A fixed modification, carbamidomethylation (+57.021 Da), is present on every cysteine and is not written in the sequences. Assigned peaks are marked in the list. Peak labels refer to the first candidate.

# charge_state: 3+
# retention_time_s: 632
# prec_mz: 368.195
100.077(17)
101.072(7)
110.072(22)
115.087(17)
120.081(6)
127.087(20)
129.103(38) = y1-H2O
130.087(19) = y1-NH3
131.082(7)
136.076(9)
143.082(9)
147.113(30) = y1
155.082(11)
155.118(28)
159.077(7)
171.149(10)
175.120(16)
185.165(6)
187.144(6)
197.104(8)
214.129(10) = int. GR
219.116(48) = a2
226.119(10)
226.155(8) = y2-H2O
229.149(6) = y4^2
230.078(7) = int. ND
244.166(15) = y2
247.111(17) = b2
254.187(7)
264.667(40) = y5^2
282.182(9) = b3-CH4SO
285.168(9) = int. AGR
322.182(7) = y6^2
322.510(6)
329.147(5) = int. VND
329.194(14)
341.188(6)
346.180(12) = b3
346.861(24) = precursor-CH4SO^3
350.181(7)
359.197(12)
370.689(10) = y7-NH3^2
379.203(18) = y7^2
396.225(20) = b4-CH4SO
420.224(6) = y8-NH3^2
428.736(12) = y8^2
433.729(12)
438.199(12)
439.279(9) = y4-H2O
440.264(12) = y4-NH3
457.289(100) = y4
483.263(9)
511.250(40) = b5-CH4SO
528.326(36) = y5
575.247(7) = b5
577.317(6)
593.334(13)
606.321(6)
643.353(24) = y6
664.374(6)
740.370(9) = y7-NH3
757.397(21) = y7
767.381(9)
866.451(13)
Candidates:
* M[Oxidation]VVNDAGRPK, 99%
Calculated mass: 1101.5601 Da | Matched intensity: 64% | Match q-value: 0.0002 | Protein match: Heat shock cognate 71 kDa protein (HSPA8, P11142) | Observed mass: 1101.563 Da | Order not shown by the fragments: M1-V2, G7-R8

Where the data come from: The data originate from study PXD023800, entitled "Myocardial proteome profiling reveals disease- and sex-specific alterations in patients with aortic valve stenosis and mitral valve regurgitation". The origin of the sample is Homo sapiens. Left ventricular myocardial biopsies from patients with aortic valve stenosis, mitral valve regurgitation and healthy donor hearts were profiled by label-free proteomics to find disease- and sex-specific protein changes. Individual samples were measured on an Orbitrap Fusion, and a pooled reference peptide mix from all groups was measured on a Q Exactive HF-X. Experimental condition: run type: pooled QC; method: Q Exactive HF-X, label-free data-dependent acquisition, unfractionated. The protein sample was treated with trypsin for digestion. Ion dissociation was performed by HCD.